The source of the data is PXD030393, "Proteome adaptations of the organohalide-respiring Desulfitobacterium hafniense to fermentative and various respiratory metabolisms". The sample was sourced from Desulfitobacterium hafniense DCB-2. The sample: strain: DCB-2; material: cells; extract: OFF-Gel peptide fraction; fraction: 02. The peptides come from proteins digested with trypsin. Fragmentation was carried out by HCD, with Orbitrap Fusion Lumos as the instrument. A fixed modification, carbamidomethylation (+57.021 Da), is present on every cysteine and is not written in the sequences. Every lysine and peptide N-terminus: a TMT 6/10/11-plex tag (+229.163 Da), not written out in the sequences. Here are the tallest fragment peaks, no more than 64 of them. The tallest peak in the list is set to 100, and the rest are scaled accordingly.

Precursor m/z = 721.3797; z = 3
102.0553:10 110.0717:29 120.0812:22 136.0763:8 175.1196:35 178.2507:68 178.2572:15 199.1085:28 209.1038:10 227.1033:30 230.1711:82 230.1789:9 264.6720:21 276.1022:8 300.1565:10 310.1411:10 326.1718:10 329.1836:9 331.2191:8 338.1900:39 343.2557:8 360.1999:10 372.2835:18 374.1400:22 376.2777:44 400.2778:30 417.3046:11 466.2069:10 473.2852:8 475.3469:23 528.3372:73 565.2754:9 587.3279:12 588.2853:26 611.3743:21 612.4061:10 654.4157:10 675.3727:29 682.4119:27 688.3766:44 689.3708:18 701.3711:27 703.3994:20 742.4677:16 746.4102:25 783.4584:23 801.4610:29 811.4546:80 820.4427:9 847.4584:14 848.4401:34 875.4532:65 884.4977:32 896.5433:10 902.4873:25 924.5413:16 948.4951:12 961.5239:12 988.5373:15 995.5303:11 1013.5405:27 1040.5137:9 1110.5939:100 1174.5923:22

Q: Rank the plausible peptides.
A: GIQM[Oxidation]AELPEM[Oxidation]LTNLNAR
Confidence: confident, 99%

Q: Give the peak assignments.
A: 102.0553 immonium E; 175.1196 y1; 230.1711 intact tag; 329.1836 internal-LTN; 360.1999 y3; 372.2835 a2; 374.1400 internal-PEM[Oxidation]; 400.2778 b2; 473.2852 y4; 528.3372 b3; 587.3279 y5; 588.2853 y15(3+); 611.3743 b4-CH4SO; 675.3727 b4; 682.4119 b5-CH4SO; 688.3766 y6; 746.4102 b5; 801.4610 y7; 811.4546 b6-CH4SO; 847.4584 a6; 875.4532 b6; 884.4977 y8-CH4SO; 924.5413 b7-CH4SO; 948.4951 y8; 988.5373 b7; 1013.5405 y9-CH4SO; 1110.5939 y10-CH4SO; 1174.5923 y10